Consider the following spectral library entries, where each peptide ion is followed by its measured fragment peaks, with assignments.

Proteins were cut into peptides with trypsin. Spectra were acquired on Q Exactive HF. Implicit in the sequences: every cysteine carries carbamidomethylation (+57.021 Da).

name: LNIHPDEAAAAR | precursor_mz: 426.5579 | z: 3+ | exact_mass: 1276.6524
# peak_mz|rel. int.|assignment
158.092|7|y_1-NH3
166.060|11|
175.119|23|y_1
183.112|6|
197.127|8|
228.133|6|b_2
246.155|11|y_2
251.150|9|int(IH)
317.191|20|y_3
337.696|6|
342.123|7|
347.181|23|
380.094|8|
388.229|20|y_4
400.697|7|y_8++
588.310|9|y_6
703.335|10|y_7
800.385|100|y_8
Match confidence: near certain, 99%

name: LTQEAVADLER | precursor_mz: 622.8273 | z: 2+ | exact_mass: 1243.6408
# peak_mz|rel. int.|assignment
152.107|9|
158.092|6|y_1-NH3
167.081|2|
169.133|7|
171.076|1|
171.112|8|int(AV)
173.092|2|int(EA-CO)
175.118|33|y_1
187.143|29|a_2
189.087|4|
195.076|9|
197.128|19|b_2-H2O
201.087|2|int(EA)
201.122|3|int(DL-CO)
212.102|14|int(TQ-H2O)
213.087|3|
214.155|2|
215.139|15|b_2
215.155|2|
216.140|2|b_2 isotope
217.081|7|
228.133|2|
229.117|2|int(DL)
230.113|36|int(TQ)
240.097|19|int(QE-H2O)
241.081|8|
243.133|3|int(LE)
254.150|2|
258.108|19|int(QE)
269.122|3|
273.656|2|
286.141|2|int(VAD)
287.136|3|y_2-NH3
300.155|6|int(EAV)
304.163|11|y_2
311.134|2|int(QEA-H2O)
312.119|11|
325.187|17|b_3-H2O
329.145|11|int(QEA)
330.165|2|
343.196|4|b_3
352.113|2|
359.155|9|int(TQE)
369.138|3|
382.207|3|
383.189|13|
400.226|2|
410.205|7|
411.187|9|
417.245|57|y_3
430.193|9|int(TQEA)
448.249|4|
472.239|4|b_4
475.263|2|
479.243|3|
488.249|12|
497.754|3|
506.756|43|y_9-H2O++
515.253|2|
525.264|3|b_5-H2O
532.272|27|y_4
543.279|7|b_5
563.278|2|
590.285|2|
603.308|92|y_5
664.326|9|
689.352|8|
702.375|72|y_6
773.413|100|y_7
777.401|3|
878.440|3|
884.444|11|y_8-H2O
902.458|82|y_8
911.490|3|
975.498|4|
1012.510|6|y_9-H2O
1013.491|25|y_9-NH3
1030.510|33|y_9
1131.544|11|
1132.567|4|
1141.534|3|
Match confidence: near certain, 99%